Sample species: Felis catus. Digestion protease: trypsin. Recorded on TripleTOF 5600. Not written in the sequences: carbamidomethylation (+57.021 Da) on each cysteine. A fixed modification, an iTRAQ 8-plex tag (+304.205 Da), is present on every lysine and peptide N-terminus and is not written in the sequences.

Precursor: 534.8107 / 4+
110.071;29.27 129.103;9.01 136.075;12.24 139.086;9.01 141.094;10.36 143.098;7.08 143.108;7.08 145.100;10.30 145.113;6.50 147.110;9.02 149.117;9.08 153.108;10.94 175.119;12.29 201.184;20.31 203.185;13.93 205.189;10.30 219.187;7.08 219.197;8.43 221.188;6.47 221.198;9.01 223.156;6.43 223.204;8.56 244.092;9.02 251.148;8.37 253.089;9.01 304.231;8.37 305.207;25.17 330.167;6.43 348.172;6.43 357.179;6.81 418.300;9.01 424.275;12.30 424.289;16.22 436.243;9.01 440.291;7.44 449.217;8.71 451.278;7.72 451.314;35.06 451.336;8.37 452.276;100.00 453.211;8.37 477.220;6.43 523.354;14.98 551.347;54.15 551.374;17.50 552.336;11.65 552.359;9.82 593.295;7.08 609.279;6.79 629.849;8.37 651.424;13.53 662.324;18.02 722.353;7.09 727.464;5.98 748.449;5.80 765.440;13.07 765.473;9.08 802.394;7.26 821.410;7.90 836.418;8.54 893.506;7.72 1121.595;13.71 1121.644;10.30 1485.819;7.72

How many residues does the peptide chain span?
It contains 13 residues.

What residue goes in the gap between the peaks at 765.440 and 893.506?
A residue mass of 128.059, that of glutamine (Q), matches the observed gap of 128.066.

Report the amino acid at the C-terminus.
Lysine, K.

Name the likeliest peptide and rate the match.
  FVVDQLDHLNVTK (prob. 99%)

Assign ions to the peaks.
Imm-H (110.071), internal HL-28 (223.156), internal DQ (244.092), internal HL (251.148), internal DH (253.089), a1 (424.289), y1 (451.314), b1 (452.276), a2 (523.354), b2 (551.347), y2 (552.359), b8^2+ (629.849), y3 (651.424), y4-17 (748.449), b4 (765.440), y4 (765.473), b5 (893.506), b7 (1121.595), b10 (1485.819)

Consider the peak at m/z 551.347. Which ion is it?
The signal at m/z 551.347 is annotated b2: the first 2 residues (FV), charge 1+.

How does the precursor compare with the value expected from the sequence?
A theoretical m/z of 534.8123 puts the error at -3.0 ppm.

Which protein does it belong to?
Mitochondrial ribosomal protein L57 (A0ABI7Z1Q2), residues 252 to 264; the same sequence is also encoded elsewhere (other genes: 1).

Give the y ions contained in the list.
y1, y2, y3 and y4.